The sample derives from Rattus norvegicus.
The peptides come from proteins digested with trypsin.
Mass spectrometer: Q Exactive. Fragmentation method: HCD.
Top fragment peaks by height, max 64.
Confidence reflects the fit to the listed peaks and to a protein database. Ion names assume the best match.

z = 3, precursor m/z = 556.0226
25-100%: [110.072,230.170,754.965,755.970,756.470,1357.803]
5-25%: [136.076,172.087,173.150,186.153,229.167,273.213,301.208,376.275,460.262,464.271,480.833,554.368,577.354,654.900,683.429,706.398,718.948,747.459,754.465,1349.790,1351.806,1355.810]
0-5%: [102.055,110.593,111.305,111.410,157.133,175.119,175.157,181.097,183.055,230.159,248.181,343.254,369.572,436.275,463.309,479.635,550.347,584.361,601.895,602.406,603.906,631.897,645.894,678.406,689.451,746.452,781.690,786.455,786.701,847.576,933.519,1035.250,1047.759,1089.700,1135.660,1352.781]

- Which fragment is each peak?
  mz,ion
102.06,imm. E
136.08,imm. Y
230.17,cleaved tag
273.21,a1
301.21,b1
376.28,y1
436.28,a2
464.27,b2
480.83,y4 2+
550.35,precursor-NH3 3+
577.35,b3
601.90,y6 2+
645.89,b7 2+
678.41,a4
683.43,y7 2+
706.40,b4
847.58,y3
933.52,b6
1089.70,y5

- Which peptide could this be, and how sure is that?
  [TMT6plex]-AYIEINK[TMT6plex]K[TMT6plex] - confident

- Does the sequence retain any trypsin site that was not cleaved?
  1, on the C-terminal side of K7.